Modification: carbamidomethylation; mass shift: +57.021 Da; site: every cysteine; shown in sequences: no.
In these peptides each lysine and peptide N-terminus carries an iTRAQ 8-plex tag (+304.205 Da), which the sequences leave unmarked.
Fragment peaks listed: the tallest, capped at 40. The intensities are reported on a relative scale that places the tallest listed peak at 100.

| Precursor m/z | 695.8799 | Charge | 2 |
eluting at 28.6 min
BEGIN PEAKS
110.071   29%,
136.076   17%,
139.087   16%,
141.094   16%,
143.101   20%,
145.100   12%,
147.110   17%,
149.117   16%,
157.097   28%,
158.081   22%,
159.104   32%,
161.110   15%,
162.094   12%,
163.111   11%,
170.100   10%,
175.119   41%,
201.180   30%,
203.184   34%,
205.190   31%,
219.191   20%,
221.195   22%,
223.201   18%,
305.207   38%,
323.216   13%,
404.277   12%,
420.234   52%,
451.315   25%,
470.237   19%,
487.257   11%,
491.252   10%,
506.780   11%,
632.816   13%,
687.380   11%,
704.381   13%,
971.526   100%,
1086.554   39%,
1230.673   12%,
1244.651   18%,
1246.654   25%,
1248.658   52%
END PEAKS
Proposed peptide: N(deam)GINISPSQR (50%); alternatively something else (50%)
Measured neutral mass: 1389.745 Da
Interpreted peaks: y(1) 175.12; y(4) 487.26; y(6) 687.38; y(9) 971.53; b(1) 420.23; b(4) 704.38; y(4)-NH3 470.24

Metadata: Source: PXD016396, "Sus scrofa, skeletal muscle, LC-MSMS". The biological material was derived from Sus scrofa domesticus. Sample details: run type: fraction series; strain: Duroc x Landrace x Large White crossbred; material: longissimus dorsi skeletal muscle; multiplexed diets: control (1.31% lysine), lysine deficiency (0.83% lysine), lysine rescue, pooled reference; fraction: 12. Proteolytic enzyme: trypsin. Note that the data were acquired on Orbitrap Fusion with HCD fragmentation.